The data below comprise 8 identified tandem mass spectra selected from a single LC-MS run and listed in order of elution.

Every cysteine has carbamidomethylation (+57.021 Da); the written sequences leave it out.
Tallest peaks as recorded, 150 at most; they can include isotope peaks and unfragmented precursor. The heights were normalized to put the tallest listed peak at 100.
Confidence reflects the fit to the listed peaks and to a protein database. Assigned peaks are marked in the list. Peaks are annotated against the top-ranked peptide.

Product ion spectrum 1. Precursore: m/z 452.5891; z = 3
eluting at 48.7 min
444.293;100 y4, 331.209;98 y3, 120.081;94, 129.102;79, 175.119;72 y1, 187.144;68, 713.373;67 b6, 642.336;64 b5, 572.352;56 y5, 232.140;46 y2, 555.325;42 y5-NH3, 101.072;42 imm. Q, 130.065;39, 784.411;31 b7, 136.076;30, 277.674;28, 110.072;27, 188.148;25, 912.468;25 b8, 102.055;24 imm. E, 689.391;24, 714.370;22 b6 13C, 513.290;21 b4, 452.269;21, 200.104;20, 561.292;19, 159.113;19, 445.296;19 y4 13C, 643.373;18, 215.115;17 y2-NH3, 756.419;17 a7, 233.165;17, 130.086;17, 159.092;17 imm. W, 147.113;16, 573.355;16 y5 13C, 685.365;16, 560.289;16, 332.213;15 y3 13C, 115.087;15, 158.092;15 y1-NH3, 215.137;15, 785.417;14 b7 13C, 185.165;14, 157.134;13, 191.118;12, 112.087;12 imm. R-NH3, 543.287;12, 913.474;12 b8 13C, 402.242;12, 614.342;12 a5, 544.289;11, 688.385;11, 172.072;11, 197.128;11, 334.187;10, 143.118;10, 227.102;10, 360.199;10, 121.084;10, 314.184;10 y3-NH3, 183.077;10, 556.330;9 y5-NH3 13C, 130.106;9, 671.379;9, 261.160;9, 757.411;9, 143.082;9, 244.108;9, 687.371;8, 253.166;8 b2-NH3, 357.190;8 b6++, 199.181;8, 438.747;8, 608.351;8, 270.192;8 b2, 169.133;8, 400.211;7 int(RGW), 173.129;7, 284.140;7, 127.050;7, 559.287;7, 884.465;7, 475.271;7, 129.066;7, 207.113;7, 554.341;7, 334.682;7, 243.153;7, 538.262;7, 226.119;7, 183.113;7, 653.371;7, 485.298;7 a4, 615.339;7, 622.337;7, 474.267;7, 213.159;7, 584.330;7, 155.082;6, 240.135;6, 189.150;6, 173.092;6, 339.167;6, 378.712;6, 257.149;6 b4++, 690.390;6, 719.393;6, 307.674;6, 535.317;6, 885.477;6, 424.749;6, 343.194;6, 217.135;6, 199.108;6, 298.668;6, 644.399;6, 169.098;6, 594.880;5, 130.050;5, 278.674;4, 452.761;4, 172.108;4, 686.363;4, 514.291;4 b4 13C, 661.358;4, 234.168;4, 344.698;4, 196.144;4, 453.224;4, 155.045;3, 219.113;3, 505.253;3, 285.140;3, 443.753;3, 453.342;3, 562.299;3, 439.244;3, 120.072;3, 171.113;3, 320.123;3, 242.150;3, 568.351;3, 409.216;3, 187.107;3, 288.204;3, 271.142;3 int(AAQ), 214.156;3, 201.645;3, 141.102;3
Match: IRGWEAAQLVGR
Estimated confidence: confident
Modified residues: none | From protein: von Willebrand factor type A domain protein (MXAN_0776, Q1DE81) | Location: 534-545

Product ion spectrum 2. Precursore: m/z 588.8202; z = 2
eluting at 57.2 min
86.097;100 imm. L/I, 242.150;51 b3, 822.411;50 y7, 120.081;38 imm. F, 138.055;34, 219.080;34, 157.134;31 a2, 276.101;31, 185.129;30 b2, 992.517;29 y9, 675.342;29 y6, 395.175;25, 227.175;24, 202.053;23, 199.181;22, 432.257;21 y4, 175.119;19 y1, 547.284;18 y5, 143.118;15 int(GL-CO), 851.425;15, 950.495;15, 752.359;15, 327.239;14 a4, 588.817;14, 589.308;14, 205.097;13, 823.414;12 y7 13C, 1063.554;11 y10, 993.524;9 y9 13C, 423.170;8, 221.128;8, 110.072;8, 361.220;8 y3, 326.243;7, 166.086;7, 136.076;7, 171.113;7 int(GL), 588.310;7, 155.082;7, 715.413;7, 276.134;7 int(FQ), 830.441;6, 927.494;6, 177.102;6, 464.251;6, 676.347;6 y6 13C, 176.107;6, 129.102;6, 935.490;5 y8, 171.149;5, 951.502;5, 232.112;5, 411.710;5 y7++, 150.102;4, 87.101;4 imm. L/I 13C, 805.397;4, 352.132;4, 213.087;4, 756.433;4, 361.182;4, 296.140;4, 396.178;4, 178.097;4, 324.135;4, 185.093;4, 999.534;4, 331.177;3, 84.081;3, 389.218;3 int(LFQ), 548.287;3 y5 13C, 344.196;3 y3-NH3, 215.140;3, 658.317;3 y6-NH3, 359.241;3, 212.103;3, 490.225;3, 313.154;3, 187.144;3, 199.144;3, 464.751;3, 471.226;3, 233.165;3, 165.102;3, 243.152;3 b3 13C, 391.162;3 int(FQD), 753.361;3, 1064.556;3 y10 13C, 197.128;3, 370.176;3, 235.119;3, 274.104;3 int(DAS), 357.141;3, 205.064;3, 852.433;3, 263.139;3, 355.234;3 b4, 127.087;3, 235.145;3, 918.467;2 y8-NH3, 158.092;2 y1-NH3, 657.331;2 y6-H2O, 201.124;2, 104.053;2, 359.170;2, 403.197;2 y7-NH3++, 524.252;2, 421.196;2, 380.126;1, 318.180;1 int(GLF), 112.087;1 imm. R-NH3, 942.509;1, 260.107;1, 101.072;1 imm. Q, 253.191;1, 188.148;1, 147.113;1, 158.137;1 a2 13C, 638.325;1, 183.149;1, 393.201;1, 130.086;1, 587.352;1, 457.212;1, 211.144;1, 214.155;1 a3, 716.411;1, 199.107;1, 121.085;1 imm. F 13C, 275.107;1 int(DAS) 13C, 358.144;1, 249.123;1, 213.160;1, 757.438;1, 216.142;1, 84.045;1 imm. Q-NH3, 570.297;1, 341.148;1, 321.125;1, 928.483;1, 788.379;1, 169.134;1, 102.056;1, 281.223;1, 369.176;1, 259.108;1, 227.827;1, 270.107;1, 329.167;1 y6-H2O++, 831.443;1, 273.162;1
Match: LAGLFQDASVR
Estimated confidence: confident
Modified residues: none | From protein: 3-deoxy-manno-octulosonate cytidylyltransferase (kdsB, Q1DDB3) | Location: 114-124

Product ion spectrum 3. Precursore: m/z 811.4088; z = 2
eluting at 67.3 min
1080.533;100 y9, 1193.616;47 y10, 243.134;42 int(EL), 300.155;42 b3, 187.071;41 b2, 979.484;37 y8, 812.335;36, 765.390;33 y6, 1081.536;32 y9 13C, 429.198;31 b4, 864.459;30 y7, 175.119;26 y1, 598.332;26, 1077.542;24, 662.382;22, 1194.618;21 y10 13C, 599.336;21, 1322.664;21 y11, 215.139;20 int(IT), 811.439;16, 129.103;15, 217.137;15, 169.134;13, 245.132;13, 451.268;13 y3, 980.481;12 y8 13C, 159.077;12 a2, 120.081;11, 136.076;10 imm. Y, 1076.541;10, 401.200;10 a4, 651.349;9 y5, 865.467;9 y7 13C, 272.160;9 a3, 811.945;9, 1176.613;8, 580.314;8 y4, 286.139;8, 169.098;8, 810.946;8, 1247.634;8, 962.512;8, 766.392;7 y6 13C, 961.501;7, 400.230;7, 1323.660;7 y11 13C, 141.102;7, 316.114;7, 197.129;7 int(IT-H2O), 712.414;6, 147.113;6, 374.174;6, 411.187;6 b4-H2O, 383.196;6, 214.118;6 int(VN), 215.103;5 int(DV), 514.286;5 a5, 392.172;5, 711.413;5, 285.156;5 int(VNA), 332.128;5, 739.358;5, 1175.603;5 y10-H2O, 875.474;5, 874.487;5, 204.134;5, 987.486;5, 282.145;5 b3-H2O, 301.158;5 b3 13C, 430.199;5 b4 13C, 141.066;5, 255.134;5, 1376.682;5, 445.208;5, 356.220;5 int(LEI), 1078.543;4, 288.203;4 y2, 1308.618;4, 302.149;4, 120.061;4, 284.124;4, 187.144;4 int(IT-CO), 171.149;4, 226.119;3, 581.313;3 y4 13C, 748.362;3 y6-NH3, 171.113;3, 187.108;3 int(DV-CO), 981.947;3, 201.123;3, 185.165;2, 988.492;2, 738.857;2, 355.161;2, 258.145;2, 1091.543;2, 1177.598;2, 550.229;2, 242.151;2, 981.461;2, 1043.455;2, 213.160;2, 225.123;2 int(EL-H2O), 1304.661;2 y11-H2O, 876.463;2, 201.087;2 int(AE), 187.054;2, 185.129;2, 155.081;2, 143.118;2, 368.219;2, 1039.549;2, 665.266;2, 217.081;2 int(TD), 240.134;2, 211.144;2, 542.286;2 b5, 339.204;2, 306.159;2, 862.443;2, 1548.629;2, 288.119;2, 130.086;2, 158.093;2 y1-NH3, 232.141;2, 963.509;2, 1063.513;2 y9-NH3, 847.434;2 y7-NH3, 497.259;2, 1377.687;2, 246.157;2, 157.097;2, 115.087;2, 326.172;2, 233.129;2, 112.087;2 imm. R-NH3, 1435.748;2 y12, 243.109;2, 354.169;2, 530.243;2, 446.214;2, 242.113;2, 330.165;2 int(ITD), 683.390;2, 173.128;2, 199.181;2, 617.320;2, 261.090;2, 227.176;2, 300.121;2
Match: GELEITDVNAEYLR
Estimated confidence: confident
Modified residues: none | From protein: Glucose-1-phosphate thymidylyltransferase (rfbA, Q1D3J4) | Location: 195-208

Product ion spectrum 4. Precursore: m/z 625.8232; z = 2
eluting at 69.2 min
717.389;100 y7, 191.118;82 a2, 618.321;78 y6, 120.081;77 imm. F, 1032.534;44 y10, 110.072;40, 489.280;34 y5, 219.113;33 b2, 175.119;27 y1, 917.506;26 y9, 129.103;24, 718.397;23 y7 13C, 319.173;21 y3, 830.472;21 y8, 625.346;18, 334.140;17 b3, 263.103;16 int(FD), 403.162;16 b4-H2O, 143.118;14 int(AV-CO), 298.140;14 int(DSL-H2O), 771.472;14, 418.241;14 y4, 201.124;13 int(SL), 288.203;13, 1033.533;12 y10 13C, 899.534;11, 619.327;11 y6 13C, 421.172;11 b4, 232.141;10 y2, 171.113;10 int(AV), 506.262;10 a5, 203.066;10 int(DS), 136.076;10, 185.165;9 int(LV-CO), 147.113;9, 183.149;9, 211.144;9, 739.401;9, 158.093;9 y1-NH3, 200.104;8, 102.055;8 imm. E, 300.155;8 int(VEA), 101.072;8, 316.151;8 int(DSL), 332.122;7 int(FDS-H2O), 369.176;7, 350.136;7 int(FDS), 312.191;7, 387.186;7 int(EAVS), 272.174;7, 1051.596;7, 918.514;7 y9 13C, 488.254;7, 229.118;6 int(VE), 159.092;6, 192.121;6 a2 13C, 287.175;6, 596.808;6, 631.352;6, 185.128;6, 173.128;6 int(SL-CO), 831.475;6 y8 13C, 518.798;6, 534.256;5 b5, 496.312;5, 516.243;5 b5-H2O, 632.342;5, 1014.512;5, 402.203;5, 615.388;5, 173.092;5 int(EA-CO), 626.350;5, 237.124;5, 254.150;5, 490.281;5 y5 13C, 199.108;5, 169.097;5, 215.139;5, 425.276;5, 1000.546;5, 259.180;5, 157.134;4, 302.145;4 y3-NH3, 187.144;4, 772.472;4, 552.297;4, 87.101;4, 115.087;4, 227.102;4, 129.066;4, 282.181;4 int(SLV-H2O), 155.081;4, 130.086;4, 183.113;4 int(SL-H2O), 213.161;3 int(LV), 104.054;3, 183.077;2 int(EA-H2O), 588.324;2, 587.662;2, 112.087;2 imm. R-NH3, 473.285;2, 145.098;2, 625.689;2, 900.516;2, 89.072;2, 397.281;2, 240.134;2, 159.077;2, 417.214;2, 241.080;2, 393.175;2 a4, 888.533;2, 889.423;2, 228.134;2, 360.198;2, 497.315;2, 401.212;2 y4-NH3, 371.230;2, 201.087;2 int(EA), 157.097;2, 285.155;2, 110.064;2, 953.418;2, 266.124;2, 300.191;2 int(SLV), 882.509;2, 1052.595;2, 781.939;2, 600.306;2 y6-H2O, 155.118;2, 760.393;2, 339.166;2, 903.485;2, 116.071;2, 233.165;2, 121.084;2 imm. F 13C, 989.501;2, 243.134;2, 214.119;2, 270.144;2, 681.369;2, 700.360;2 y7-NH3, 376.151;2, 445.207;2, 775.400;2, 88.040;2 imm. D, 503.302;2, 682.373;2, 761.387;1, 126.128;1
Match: AFDSLVEAVSGR
Estimated confidence: confident
Modified residues: none | From protein: NADP oxidoreductase, coenzyme F420-dependent (MXAN_2154, Q1DAE6) | Location: 53-64
Probably mixed in: QEVNTAQLDLESALANR (3+), giving y3 360.198, y4 473.285, y6 631.352, y7 760.393

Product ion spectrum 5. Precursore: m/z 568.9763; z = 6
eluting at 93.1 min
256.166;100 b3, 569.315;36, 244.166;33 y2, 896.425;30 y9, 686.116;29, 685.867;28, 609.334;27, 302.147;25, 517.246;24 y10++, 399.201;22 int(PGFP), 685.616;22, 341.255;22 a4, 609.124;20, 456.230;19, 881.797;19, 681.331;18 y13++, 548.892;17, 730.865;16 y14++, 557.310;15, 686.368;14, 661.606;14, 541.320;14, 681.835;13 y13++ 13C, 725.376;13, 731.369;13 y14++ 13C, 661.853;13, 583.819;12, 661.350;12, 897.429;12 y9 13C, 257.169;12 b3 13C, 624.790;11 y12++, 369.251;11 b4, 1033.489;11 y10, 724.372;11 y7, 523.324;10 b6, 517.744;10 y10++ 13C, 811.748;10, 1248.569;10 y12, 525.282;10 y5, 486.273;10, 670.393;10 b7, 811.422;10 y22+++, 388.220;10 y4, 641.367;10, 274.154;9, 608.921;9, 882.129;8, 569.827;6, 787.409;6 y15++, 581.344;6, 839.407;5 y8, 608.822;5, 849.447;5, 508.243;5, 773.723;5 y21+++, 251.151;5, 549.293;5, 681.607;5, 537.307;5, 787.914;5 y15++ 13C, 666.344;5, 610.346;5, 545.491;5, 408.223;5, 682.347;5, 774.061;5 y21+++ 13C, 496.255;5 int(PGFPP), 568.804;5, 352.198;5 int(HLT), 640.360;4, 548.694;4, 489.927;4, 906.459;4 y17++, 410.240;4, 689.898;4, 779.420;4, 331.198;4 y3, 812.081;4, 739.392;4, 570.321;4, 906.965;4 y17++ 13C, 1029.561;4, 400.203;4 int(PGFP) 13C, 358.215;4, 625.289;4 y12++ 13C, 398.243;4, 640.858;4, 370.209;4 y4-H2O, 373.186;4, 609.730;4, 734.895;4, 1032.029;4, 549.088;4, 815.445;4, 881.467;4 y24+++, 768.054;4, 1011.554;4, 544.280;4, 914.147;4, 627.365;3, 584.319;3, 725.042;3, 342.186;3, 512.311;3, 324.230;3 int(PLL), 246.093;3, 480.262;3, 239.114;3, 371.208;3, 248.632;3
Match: ALAIPGFPPLLEQHLTHLVISQHGDAQHGSPK
Estimated confidence: confident
Modified residues: none | From protein: OB-fold nucleic acid binding domain protein (MXAN_2808, Q1D8J8) | Location: 273-304

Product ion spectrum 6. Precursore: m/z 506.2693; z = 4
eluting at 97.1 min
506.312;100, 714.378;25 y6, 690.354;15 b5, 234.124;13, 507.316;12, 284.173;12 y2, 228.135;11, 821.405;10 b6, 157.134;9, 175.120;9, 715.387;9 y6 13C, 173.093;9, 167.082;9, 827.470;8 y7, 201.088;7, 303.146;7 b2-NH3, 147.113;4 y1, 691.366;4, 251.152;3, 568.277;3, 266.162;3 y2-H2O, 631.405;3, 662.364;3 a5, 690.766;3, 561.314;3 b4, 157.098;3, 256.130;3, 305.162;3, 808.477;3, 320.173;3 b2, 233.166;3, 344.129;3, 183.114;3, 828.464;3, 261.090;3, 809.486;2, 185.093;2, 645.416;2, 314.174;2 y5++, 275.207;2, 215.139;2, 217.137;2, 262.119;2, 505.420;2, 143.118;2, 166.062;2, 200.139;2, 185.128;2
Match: YRLQEMLNFISTEIHK
Estimated confidence: confident
Modified residues: none | From protein: Glutathione S-transferase (gst, Q1CZB6) | Location: 92-107

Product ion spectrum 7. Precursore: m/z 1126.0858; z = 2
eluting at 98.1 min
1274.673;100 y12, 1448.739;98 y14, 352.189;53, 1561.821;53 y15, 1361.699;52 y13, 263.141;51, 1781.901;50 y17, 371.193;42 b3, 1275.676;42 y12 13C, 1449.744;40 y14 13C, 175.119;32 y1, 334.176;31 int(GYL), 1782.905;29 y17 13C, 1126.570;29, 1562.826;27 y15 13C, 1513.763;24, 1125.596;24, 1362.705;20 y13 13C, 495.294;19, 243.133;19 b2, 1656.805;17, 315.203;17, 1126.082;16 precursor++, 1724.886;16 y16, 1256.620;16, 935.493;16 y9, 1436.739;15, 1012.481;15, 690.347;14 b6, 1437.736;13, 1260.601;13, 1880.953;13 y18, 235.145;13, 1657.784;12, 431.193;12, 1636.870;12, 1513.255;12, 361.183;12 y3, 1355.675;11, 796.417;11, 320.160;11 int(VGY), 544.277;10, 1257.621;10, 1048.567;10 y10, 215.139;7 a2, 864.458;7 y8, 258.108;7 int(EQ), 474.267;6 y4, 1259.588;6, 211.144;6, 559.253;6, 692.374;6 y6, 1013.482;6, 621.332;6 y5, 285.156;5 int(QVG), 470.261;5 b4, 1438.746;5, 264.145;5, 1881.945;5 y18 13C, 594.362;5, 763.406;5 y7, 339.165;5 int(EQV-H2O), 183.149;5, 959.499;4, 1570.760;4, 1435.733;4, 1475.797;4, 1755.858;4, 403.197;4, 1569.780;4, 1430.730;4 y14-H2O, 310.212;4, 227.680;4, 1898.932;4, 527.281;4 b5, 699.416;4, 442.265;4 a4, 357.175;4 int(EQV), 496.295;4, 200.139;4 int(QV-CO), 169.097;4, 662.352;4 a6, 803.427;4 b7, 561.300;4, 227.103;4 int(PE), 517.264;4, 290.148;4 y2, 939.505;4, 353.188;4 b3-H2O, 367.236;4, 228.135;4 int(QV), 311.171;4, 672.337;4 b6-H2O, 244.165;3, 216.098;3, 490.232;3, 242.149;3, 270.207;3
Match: LEQVGYLSSPEIATAAFLADR
Estimated confidence: confident
Modified residues: none | From protein: ATPase, AAA family (MXAN_2989, Q1D825) | Location: 22-42

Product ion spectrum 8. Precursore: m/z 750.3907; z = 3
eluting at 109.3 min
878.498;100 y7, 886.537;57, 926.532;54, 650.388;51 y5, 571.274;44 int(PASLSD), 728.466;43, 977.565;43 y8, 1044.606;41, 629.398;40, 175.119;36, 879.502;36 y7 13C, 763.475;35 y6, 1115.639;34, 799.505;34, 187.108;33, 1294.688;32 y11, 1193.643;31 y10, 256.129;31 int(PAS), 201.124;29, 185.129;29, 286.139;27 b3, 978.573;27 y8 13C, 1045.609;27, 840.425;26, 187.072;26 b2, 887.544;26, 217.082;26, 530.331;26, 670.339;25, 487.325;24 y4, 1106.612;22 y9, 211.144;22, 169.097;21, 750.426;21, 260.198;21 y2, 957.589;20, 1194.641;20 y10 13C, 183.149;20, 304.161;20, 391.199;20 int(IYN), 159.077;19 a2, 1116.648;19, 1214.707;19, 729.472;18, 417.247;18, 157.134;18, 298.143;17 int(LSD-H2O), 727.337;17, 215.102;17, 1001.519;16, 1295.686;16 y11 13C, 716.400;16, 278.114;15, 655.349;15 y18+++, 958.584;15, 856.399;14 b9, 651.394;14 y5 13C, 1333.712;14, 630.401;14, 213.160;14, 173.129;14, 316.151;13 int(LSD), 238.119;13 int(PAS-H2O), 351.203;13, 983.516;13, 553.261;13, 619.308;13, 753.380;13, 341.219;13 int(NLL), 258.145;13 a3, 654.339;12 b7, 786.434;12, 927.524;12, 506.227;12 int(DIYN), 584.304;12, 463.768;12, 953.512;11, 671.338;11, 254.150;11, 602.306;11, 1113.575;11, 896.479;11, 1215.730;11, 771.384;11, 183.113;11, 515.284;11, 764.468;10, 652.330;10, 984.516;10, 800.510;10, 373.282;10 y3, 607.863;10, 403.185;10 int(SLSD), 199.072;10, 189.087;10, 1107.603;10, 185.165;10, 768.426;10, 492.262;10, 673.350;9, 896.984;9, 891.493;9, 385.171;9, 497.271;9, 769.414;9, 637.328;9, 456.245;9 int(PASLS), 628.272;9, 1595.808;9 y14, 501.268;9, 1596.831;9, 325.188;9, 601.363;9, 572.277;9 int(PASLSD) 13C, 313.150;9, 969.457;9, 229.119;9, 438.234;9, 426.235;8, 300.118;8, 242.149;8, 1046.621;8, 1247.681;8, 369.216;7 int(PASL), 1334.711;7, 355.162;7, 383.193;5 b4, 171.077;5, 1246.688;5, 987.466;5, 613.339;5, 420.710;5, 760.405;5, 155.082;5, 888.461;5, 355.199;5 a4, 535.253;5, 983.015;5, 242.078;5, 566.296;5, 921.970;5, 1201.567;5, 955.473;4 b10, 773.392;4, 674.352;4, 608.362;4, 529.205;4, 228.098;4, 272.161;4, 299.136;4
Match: ADVPASLSDVTSEVDIYNLLK
Estimated confidence: confident
Modified residues: none | From protein: DNA-directed RNA polymerase subunit beta (rpoB, Q1D7U3) | Location: 758-778
Probably mixed in: LASATASALQSMASASAVVLLER (3+), giving y1 175.119, b2 185.129, b3 272.161, y2 304.161, y3 417.247, b6 515.284, y4 530.331, y5 629.398, b8 673.350, y6 728.466, b9 786.434, y7 799.505, y8 886.537, y10 1044.606, y11 1115.639, y12 1246.688, y13 1333.712

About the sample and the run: The sample is from Myxococcus xanthus DK 1622. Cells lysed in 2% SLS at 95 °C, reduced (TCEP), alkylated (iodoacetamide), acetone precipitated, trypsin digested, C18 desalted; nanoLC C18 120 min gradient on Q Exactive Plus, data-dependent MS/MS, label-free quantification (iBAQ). Digested with trypsin.